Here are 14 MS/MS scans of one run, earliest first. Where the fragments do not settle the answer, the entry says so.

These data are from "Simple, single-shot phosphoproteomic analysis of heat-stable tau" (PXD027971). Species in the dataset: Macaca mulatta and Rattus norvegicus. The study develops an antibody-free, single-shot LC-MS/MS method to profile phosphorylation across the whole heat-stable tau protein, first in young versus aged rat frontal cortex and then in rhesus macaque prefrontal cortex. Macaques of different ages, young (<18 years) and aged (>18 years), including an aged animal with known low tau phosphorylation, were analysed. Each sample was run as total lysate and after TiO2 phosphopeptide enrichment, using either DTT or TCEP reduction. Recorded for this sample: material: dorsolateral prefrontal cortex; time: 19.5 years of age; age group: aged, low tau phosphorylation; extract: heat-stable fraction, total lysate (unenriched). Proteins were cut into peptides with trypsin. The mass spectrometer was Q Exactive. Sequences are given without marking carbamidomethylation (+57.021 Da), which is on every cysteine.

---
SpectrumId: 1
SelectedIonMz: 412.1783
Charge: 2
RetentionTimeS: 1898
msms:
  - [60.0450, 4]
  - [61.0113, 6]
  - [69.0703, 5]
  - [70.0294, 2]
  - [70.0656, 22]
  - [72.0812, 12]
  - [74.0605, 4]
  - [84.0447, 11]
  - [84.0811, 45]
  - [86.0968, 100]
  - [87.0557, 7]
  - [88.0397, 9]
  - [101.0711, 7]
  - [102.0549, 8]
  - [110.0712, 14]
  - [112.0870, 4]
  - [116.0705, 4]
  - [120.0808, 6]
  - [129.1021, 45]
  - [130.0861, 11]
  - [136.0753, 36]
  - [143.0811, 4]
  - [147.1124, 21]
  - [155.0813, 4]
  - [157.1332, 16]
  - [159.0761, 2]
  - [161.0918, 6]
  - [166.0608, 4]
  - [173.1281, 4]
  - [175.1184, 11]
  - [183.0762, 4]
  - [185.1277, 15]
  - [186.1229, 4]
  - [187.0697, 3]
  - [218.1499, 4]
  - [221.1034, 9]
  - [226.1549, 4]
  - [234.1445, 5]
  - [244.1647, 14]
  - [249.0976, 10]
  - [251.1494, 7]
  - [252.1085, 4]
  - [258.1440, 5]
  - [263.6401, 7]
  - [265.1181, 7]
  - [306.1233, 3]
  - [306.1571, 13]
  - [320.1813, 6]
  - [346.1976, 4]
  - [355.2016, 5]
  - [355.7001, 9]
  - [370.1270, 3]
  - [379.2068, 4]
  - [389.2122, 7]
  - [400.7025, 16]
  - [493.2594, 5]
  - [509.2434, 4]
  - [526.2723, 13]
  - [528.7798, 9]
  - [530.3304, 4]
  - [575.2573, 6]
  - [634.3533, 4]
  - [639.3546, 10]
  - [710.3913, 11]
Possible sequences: {"(-17.03)-QHGPDMR": 0.85}
Marked peaks: 175.1184 is y1; 306.1571 is y2; 575.2573 is y5; 249.0976 is b2; 306.1233 is b3; 84.0447 is a1; 221.1034 is a2; 70.0656 is imm(P); 88.0397 is imm(D); 101.0711 is imm(Q); 110.0712 is imm(H); 112.0870 is imm(R-17)

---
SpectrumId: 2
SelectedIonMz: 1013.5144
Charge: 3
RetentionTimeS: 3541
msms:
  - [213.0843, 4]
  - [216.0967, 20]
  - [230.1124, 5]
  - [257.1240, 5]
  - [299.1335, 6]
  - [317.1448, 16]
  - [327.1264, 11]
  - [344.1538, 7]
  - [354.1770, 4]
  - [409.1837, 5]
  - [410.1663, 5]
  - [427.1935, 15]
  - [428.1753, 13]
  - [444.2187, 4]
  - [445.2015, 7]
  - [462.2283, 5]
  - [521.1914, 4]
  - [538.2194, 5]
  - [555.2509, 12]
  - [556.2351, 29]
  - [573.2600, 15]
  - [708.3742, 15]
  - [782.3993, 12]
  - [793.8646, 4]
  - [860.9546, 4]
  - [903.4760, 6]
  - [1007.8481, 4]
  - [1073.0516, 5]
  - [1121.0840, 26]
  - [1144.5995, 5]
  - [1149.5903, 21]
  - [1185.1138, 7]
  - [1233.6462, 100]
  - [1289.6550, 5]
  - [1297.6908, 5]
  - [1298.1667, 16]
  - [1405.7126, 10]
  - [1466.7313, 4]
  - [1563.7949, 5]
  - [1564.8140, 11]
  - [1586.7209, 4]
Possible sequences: {"QTSQQPAGPPAQQRPPPQGGPPQPGPGPQR": 0.90}
Marked peaks: 708.3742 is y7; 1466.7313 is y15; 1563.7949 is y16; 782.3993 is y16^2; 1121.0840 is y22^2; 1149.5903 is y23^2; 1185.1138 is y24^2; 1233.6462 is y25^2; 230.1124 is b2; 317.1448 is b3; 445.2015 is b4; 573.2600 is b5; 213.0843 is b2-17; 299.1335 is b3-18; 427.1935 is b4-18; 428.1753 is b4-17; 555.2509 is b5-18; 556.2351 is b5-17; 1007.8481 is p-17^3; 216.0967 is internal SQ; 257.1240 is internal QQ; 344.1538 is internal SQQ; 354.1770 is internal QQP

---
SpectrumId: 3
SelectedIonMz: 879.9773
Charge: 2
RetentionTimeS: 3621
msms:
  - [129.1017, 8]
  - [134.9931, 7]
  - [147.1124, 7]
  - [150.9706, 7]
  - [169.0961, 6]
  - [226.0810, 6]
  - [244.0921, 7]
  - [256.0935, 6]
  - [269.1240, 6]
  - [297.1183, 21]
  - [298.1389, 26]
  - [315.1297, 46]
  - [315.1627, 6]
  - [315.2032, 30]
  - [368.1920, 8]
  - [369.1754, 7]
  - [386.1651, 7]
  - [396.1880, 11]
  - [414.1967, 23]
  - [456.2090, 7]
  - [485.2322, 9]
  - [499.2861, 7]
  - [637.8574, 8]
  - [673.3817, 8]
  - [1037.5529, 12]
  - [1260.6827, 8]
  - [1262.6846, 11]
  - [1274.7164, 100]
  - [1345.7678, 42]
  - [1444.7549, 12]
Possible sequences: {"ENAVAPSPVRAPAPSPAK": 0.90}
Marked peaks: 147.1124 is y1; 315.2032 is y3; 499.2861 is y5; 1274.7164 is y13; 637.8574 is y13^2; 1345.7678 is y14; 673.3817 is y14^2; 244.0921 is b2; 315.1297 is b3; 414.1967 is b4; 485.2322 is b5; 1260.6827 is b13; 1444.7549 is b15; 129.1017 is y1-18; 226.0810 is b2-18; 297.1183 is b3-18; 396.1880 is b4-18; 169.0961 is internal AP

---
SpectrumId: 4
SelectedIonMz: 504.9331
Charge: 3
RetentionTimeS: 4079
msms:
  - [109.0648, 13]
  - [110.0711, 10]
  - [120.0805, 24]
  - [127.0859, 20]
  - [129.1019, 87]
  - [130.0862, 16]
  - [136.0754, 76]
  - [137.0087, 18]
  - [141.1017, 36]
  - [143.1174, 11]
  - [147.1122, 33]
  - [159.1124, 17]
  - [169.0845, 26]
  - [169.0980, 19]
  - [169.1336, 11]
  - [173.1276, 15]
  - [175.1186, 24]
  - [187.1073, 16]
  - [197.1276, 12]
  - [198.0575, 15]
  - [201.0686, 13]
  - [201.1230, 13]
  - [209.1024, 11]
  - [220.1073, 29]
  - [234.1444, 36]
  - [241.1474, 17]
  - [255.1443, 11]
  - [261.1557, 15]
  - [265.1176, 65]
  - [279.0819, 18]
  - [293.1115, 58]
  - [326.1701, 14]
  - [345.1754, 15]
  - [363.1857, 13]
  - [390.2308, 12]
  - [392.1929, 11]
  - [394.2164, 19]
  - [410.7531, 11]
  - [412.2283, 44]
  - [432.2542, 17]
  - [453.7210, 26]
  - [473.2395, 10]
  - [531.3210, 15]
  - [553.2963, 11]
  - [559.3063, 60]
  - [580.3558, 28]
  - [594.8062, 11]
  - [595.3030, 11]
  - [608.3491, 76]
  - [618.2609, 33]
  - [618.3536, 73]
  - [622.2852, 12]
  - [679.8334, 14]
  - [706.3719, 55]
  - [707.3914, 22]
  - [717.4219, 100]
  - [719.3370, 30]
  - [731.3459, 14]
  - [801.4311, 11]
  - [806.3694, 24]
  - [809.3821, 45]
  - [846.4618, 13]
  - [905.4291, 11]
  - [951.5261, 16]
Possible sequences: {"RAPSPVVSPTEMNK": 0.99}
Marked peaks: 147.1122 is y1; 261.1557 is y2; 392.1929 is y3; 622.2852 is y5; 719.3370 is y6; 806.3694 is y7; 905.4291 is y8; 412.2283 is b4; 255.1443 is b5^2; 608.3491 is b6; 129.1019 is y1-18; 130.0862 is y1-17; 394.2164 is b4-18; 580.3558 is a6

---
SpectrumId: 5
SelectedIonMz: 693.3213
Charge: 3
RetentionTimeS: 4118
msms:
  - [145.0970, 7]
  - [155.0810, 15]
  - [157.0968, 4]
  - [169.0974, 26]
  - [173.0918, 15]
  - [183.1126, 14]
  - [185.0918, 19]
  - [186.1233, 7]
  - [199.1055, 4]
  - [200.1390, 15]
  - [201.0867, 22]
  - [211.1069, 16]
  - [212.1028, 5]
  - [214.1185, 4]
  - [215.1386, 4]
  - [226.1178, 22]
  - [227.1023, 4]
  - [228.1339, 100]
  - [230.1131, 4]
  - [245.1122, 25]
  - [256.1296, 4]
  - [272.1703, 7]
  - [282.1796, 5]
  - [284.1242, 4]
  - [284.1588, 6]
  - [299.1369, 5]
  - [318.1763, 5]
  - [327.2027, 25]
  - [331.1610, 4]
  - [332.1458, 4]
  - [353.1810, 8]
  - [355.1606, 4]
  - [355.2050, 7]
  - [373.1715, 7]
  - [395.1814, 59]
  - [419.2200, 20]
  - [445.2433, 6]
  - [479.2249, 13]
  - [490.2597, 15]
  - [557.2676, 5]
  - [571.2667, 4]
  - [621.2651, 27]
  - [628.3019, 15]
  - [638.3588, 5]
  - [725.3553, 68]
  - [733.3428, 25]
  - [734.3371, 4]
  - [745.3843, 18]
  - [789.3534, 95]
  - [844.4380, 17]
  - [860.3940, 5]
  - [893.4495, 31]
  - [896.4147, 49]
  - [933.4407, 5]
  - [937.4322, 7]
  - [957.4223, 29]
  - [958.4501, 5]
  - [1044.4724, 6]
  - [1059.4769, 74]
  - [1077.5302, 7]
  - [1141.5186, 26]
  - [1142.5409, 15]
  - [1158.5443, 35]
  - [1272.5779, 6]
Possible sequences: {"ATAEFSTQTPSPAPASDM(+15.99)PR": 0.90}
Marked peaks: 272.1703 is y2; 621.2651 is y5; 789.3534 is y7; 395.1814 is y7^2; 860.3940 is y8; 479.2249 is y9^2; 1044.4724 is y10; 1141.5186 is y11; 571.2667 is y11^2; 173.0918 is b2; 373.1715 is b4; 937.4322 is b9; 355.2050 is y3-64; 557.2676 is y5-64; 628.3019 is y6-64; 725.3553 is y7-64; 893.4495 is y9-64; 1077.5302 is y11-64; 155.0810 is b2-18; 226.1178 is b3-18; 355.1606 is b4-18; 1272.5779 is b13-17; 145.0970 is a2; 256.1296 is internal SPA; 331.1610 is internal TQT; 353.1810 is internal PSPA

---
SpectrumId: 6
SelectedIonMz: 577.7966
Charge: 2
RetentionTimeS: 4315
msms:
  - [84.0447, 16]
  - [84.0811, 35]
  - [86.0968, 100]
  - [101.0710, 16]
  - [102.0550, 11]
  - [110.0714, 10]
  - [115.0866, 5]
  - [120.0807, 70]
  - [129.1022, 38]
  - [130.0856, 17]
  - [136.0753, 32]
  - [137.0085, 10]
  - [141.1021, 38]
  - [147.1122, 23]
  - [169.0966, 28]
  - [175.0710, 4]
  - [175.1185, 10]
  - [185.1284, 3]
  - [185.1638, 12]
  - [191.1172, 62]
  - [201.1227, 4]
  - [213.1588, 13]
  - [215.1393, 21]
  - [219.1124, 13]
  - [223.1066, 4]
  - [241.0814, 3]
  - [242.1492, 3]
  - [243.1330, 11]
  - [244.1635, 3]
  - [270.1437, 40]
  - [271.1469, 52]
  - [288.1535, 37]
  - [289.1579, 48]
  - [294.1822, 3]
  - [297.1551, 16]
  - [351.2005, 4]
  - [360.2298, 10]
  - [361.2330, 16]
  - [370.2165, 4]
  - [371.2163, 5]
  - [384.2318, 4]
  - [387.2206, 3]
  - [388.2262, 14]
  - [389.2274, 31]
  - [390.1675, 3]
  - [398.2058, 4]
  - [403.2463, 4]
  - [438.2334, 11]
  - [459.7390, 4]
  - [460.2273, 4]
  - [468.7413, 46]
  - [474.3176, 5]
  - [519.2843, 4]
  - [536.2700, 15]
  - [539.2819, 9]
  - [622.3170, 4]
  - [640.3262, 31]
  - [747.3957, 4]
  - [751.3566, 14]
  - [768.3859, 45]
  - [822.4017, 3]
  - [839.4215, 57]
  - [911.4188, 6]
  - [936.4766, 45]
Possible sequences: {"AFPAQTTSGFK": 0.99}
Marked peaks: 147.1122 is y1; 294.1822 is y2; 351.2005 is y3; 438.2334 is y4; 539.2819 is y5; 270.1437 is y5^2; 640.3262 is y6; 768.3859 is y7; 839.4215 is y8; 936.4766 is y9; 468.7413 is y9^2; 219.1124 is b2; 129.1022 is y1-18; 130.0856 is y1-17; 622.3170 is y6-18; 751.3566 is y7-17; 822.4017 is y8-17; 459.7390 is y9-18^2; 460.2273 is y9-17^2; 191.1172 is a2; 141.1021 is internal PA-28; 169.0966 is internal PA; 297.1551 is internal PAQ; 84.0447 is imm(Q-17); 84.0811 is imm(K-17); 101.0710 is imm(Q); 120.0807 is imm(F)

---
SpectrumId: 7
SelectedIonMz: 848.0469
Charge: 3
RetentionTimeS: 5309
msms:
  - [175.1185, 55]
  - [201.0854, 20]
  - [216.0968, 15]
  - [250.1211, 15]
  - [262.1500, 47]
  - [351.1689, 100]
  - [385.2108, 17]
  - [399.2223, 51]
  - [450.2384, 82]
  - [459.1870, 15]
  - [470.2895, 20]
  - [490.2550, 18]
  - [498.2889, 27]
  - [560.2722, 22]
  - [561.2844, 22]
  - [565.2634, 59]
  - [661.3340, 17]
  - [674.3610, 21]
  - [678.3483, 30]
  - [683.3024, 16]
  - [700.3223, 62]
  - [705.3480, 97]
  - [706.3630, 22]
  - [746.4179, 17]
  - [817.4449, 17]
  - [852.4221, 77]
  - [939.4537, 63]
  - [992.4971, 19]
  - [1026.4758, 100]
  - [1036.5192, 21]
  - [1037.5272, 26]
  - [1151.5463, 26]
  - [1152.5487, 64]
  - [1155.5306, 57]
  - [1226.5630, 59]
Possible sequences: {"AADSQNIGEGNTSAAESSFSQEVSR": 0.90}
Marked peaks: 175.1185 is y1; 262.1500 is y2; 490.2550 is y4; 705.3480 is y6; 852.4221 is y7; 939.4537 is y8; 1026.4758 is y9; 1155.5306 is y10; 1226.5630 is y11; 700.3223 is b7; 683.3024 is b7-17; 201.0854 is internal AE; 216.0968 is internal SQ

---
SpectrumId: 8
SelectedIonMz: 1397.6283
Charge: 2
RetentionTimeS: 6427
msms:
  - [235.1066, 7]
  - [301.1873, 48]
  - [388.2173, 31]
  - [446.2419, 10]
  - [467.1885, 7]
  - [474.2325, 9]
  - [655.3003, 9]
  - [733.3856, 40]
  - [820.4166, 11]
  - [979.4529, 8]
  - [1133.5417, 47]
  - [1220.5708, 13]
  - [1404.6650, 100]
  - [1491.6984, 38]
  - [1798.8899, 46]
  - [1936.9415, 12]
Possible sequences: {"AYSYVASSS(+79.97)PPLSPSSPSESPTFSPGK": 0.50, "AYSYVAS(+79.97)SSPPLSPSSPSESPTFSPGK": 0.20, "AYSYVASS(+79.97)SPPLSPSSPSESPTFSPGK": 0.15, "AYS(+79.97)YVASSSPPLSPSSPSESPTFSPGK": 0.05}
Positional isomers that this scan does not fully resolve.
Marked peaks, taking the likeliest candidate: 301.1873 is y3; 388.2173 is y4; 733.3856 is y7; 820.4166 is y8; 1133.5417 is y11; 1220.5708 is y12; 1404.6650 is y14; 1491.6984 is y15; 1798.8899 is y18; 235.1066 is b2; 655.3003 is b6; 467.1885 is b4-18

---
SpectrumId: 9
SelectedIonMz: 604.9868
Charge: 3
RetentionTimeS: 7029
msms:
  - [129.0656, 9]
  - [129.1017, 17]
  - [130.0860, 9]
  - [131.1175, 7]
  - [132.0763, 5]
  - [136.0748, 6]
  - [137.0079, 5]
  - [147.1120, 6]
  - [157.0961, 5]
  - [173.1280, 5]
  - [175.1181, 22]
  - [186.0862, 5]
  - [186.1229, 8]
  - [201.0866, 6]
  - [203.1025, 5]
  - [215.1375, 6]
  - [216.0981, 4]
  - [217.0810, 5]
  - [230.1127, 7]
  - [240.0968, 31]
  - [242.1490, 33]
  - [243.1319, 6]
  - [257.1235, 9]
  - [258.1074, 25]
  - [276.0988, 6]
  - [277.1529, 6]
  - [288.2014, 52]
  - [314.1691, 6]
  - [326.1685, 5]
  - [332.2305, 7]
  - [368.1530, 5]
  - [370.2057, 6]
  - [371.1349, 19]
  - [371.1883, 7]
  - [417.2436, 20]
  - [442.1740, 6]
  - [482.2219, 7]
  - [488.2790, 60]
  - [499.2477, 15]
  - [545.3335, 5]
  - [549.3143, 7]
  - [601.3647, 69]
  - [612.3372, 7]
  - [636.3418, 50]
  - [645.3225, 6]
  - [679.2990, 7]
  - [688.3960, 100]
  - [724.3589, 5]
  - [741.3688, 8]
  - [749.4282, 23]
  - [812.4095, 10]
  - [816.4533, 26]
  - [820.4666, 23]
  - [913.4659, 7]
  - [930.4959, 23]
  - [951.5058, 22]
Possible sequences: {"LQQELEAANQSLAELR": 0.99}
Marked peaks: 175.1181 is y1; 288.2014 is y2; 417.2436 is y3; 488.2790 is y4; 601.3647 is y5; 688.3960 is y6; 816.4533 is y7; 930.4959 is y8; 242.1490 is b2; 370.2057 is b3; 499.2477 is b4; 612.3372 is b5; 741.3688 is b6; 812.4095 is b7; 913.4659 is y8-17; 482.2219 is b4-17; 186.0862 is internal AN; 201.0866 is internal EA; 215.1375 is internal EL-28; 216.0981 is internal QS; 230.1127 is internal QE-28; 240.0968 is internal QE-18; 243.1319 is internal EL; 257.1235 is internal QQ; 258.1074 is internal QE; 314.1691 is internal LEA; 371.1883 is internal QEL

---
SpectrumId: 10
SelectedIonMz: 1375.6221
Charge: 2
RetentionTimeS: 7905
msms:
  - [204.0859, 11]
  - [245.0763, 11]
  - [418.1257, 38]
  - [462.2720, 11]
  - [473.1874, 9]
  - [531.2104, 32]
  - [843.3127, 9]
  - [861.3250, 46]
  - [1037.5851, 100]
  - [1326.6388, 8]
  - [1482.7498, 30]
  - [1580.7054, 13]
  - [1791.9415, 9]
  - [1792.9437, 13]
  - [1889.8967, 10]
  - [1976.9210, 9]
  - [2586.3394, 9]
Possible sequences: {"(+42.01)-MEDLDQSPLVSSSDS(+79.97)PPRPQPAFK": 0.70, "(+42.01)-MEDLDQSPLVSSS(+79.97)DSPPRPQPAFK": 0.10}
Positional isomers that this scan does not fully resolve.
Marked peaks, taking the likeliest candidate: 462.2720 is y4; 1037.5851 is y9; 1580.7054 is y14; 1889.8967 is y17; 1976.9210 is y18; 418.1257 is b3; 531.2104 is b4; 861.3250 is b7; 1791.9415 is y17-98; 843.3127 is b7-18; 1326.6388 is p-98^2; 245.0763 is internal ED; 473.1874 is internal EDLD; 1792.9437 is y17-98 M+1

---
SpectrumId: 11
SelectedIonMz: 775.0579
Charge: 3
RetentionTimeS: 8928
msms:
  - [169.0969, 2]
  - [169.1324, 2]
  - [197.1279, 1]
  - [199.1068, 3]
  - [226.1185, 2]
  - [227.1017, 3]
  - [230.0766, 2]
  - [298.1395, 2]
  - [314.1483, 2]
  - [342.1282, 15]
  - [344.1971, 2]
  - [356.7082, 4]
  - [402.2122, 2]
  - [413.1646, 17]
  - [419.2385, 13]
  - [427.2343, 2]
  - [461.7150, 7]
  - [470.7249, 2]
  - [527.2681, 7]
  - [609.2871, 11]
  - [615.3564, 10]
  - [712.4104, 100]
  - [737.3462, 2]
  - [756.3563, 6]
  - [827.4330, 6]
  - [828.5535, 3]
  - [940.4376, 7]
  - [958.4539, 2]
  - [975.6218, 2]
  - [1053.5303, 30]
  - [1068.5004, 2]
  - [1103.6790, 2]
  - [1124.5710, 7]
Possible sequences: {"GAPAEDPVFTTLAPEDPPVPFR": 0.90}
Marked peaks: 419.2385 is y3; 615.3564 is y5; 712.4104 is y6; 356.7082 is y6^2; 827.4330 is y7; 1053.5303 is y9; 527.2681 is y9^2; 1124.5710 is y10; 226.1185 is b3; 737.3462 is b8; 402.2122 is y3-17; 1068.5004 is b11-18; 169.0969 is internal AP; 169.1324 is internal PV-28; 197.1279 is internal PV; 199.1068 is internal PE-28; 227.1017 is internal PE; 298.1395 is internal PAE; 342.1282 is internal EDP; 344.1971 is internal PVF; 413.1646 is internal PAED; 609.2871 is internal PAEDPV

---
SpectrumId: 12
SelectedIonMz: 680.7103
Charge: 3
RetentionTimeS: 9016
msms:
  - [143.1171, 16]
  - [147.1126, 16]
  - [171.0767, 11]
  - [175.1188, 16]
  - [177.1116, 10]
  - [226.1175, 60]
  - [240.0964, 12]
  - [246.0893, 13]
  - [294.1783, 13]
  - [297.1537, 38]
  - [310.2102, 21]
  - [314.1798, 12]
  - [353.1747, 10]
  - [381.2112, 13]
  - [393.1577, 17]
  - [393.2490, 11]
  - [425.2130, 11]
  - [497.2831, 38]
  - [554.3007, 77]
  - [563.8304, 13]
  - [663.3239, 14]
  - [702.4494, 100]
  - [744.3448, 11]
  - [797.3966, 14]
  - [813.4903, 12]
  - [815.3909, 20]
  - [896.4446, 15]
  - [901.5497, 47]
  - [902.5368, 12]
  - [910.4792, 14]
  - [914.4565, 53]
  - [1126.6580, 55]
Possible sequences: {"APPSVFSEVPQAQPVLVFK": 0.90}
Marked peaks: 147.1126 is y1; 294.1783 is y2; 393.2490 is y3; 702.4494 is y6; 901.5497 is y8; 1126.6580 is y10; 563.8304 is y10^2; 815.3909 is b8; 914.4565 is b9; 813.4903 is y7-17; 896.4446 is b9-18; 226.1175 is internal PQ; 297.1537 is internal PQA; 310.2102 is internal PVL; 381.2112 is internal PPSV; 425.2130 is internal PQAQ

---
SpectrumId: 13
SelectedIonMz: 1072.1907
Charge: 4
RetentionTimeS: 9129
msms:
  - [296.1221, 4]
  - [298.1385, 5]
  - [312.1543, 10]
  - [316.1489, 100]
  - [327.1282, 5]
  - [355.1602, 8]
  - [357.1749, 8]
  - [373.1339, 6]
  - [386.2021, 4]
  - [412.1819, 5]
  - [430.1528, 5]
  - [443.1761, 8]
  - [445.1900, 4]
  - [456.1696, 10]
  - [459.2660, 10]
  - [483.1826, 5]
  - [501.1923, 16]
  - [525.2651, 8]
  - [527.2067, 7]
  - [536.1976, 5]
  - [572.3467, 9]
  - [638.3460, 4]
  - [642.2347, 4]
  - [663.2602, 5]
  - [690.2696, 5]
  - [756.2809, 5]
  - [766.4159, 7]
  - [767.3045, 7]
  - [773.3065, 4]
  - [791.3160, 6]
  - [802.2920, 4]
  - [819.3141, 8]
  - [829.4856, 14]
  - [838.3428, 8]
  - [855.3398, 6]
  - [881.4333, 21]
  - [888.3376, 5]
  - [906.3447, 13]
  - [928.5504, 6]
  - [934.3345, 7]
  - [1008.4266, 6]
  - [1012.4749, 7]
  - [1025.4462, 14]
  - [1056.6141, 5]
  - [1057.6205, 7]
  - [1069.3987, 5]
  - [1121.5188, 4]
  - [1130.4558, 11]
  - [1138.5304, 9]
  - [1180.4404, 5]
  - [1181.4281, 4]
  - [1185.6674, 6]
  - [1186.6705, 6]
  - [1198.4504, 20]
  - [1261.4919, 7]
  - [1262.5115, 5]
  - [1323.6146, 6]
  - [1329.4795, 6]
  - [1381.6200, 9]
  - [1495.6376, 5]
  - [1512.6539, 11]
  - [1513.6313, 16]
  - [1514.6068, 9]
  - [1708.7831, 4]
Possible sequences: {"NEEGAPQEGILQDMPVDPDNEAYEMPSEEGYQDYEPEA": 0.90}
Marked peaks: 316.1489 is y3; 445.1900 is y4; 373.1339 is b3; 430.1528 is b4; 501.1923 is b5; 855.3398 is b8; 1025.4462 is b10; 1138.5304 is b11; 1381.6200 is b13; 1512.6539 is b14; 1708.7831 is b16; 298.1385 is y3-18; 483.1826 is b5-18; 1008.4266 is b10-17; 1121.5188 is b11-17; 1495.6376 is b14-17; 312.1543 is internal PVD; 327.1282 is internal PDN; 355.1602 is internal PQE; 357.1749 is internal LQD; 412.1819 is internal PQEG; 443.1761 is internal PSEE; 456.1696 is internal PDNE; 525.2651 is internal PQEGI; 527.2067 is internal PDNEA; 536.1976 is internal QDYE; 638.3460 is internal PQEGIL; 663.2602 is internal PSEEGY; 690.2696 is internal PDNEAY

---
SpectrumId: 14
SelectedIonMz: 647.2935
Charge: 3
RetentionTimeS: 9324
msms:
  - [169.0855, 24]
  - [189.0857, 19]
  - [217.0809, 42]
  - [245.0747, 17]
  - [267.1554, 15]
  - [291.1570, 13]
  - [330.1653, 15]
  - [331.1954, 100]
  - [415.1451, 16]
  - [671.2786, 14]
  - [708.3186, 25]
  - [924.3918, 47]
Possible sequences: {"SESELIDELSEDFDPSK": 0.90}
Marked peaks: 331.1954 is y3; 708.3186 is y6; 924.3918 is y8; 217.0809 is b2; 415.1451 is b4-18; 189.0857 is a2; 245.0747 is internal DE; 330.1653 is internal SEL